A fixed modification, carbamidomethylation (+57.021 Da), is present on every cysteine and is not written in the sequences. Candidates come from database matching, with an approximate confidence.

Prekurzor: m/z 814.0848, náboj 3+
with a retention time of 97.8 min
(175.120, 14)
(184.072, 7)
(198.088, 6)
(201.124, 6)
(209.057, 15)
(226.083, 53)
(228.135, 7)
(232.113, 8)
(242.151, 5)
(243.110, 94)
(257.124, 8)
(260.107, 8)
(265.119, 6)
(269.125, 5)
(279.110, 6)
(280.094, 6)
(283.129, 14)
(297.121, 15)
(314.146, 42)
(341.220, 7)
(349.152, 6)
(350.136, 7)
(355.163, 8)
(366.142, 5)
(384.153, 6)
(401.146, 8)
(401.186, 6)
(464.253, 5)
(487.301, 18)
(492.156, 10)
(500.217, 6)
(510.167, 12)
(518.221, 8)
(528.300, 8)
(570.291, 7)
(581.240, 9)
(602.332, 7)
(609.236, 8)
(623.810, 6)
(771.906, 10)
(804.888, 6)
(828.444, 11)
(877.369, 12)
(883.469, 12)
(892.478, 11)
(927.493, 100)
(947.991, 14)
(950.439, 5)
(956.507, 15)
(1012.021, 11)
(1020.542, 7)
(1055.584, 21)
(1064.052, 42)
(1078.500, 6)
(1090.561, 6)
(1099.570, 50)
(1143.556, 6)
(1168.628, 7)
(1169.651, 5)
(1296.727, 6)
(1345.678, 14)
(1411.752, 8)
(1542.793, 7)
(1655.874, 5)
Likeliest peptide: NQASQQQLMDQLKPVEDQIAR (confidence 99%)
Modified residues: none
Calculated monoisotopic mass: 2439.2176 Da
Intensity explained: 70%
Cleavages seen: 14 of 20
Protein match: Talin (NEMVEDRAFT_v1g159935, A7RL15)
Location: 961-981
Taxon: Nematostella vectensis
Residues whose order the peaks leave open: N1-Q2, Q11-L12, P14-E16, Q18-A20
Annotation:
(175.120, 14) [y1]
(184.072, 7) [?]
(198.088, 6) [?]
(201.124, 6) [?]
(209.057, 15) [?]
(226.083, 53) [b2-NH3]
(228.135, 7) [?]
(232.113, 8) [?]
(242.151, 5) [QL internal]
(243.110, 94) [b2]
(257.124, 8) [QQ internal]
(260.107, 8) [?]
(265.119, 6) [?]
(269.125, 5) [?]
(279.110, 6) [?]
(280.094, 6) [?]
(283.129, 14) [?]
(297.121, 15) [b3-NH3]
(314.146, 42) [b3]
(341.220, 7) [?]
(349.152, 6) [?]
(350.136, 7) [?]
(355.163, 8) [?]
(366.142, 5) [?]
(384.153, 6) [b4-NH3]
(401.146, 8) [?]
(401.186, 6) [b4]
(464.253, 5) [y8(2+)]
(487.301, 18) [y4]
(492.156, 10) [?]
(500.217, 6) [?]
(510.167, 12) [?]
(518.221, 8) [?]
(528.300, 8) [y9(2+)]
(570.291, 7) [?]
(581.240, 9) [?]
(602.332, 7) [y5]
(609.236, 8) [?]
(623.810, 6) [?]
(771.906, 10) [y13(2+)]
(804.888, 6) [?]
(828.444, 11) [y14(2+)]
(877.369, 12) [?]
(883.469, 12) [y15-H2O(2+)]
(892.478, 11) [y15(2+)]
(927.493, 100) [y8]
(947.991, 14) [y16-NH3(2+)]
(950.439, 5) [?]
(956.507, 15) [y16(2+)]
(1012.021, 11) [y17-NH3(2+)]
(1020.542, 7) [y17(2+)]
(1055.584, 21) [y9]
(1064.052, 42) [y18(2+)]
(1078.500, 6) [?]
(1090.561, 6) [y19-H2O(2+)]
(1099.570, 50) [y19(2+)]
(1143.556, 6) [?]
(1168.628, 7) [?]
(1169.651, 5) [?]
(1296.727, 6) [y11]
(1345.678, 14) [?]
(1411.752, 8) [y12]
(1542.793, 7) [y13]
(1655.874, 5) [y14]

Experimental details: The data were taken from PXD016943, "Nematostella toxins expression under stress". The sample material stems from Nematostella vectensis. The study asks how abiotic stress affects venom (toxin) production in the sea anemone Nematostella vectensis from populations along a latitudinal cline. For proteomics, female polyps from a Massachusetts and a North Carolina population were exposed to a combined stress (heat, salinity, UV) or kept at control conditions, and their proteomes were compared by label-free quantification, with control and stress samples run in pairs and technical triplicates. Sample details: material: whole polyps (3 females pooled); strain: North Carolina population; treatment: control (20 °C, normal conditions). Digest: trypsin. How were the spectra acquired? On Q Exactive, using HCD.